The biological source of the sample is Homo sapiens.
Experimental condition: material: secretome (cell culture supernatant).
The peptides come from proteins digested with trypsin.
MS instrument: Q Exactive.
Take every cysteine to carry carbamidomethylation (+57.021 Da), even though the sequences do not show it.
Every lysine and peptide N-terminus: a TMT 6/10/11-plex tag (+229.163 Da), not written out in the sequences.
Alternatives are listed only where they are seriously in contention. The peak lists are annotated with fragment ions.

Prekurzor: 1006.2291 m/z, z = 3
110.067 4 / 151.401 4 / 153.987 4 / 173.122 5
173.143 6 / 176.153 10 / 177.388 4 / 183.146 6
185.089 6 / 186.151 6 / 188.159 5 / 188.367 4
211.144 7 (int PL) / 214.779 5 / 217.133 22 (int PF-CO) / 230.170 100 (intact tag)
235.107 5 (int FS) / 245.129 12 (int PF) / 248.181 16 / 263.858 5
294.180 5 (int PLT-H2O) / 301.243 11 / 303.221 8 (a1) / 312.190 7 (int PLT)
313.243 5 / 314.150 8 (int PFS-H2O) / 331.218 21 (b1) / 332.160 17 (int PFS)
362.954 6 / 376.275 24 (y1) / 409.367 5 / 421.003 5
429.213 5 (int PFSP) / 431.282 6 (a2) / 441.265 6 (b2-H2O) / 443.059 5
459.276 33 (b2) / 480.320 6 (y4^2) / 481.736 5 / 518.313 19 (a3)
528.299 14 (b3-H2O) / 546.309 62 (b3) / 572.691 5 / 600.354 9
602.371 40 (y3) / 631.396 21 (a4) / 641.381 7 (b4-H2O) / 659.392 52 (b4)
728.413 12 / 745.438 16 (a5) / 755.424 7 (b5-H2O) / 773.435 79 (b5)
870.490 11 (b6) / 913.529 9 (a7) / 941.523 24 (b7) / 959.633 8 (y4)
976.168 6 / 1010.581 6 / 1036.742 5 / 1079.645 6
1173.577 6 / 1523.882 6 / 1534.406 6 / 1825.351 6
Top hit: TQSLNPAPFSPLTAQQM[Oxidation]KPEK
Posterior probability: 0.90
Other candidates: n/a
Mods: oxidation on M17 | Molecular formula: C126[13C]12H225N30[15N]3O39S | Matched intensity: 76% | Residues the ladder does not order: P8-M17, P19-E20